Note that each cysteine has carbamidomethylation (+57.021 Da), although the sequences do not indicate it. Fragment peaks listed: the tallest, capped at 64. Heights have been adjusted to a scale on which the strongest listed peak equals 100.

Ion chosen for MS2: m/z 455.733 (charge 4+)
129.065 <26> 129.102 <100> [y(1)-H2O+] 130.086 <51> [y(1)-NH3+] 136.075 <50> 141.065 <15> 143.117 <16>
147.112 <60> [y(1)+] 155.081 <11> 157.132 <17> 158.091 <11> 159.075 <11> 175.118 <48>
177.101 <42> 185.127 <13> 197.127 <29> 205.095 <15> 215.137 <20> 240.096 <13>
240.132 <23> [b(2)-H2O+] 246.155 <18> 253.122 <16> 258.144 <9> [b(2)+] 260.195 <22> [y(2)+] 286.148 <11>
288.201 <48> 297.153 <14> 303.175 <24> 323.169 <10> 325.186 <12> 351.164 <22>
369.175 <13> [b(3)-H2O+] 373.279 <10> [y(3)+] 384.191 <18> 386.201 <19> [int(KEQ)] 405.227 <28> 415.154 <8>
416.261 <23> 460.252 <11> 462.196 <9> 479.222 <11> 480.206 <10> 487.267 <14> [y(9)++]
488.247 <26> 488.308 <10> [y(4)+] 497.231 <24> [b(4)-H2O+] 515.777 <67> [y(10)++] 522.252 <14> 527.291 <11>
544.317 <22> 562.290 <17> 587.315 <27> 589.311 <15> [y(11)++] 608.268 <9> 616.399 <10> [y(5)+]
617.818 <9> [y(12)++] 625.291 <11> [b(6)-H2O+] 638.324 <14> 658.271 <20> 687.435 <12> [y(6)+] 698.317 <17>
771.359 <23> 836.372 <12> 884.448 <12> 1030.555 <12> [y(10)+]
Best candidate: EKEQAGFGGDNAKDIIK - confident, 99%
Mods: none; Calculated monoisotopic mass: 1818.9112 Da; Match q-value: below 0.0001; Taxon: Phaeodactylum tricornutum; Precursor neutral mass: 1818.903 Da

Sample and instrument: Source species: Phaeodactylum tricornutum. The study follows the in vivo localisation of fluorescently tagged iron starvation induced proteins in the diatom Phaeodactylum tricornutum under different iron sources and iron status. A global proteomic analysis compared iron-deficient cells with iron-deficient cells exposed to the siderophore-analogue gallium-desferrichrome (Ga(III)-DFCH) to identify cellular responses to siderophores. Sample details: material: cells. Peptides were generated by digestion with trypsin. Measurements were performed with Q Exactive Plus as the instrument.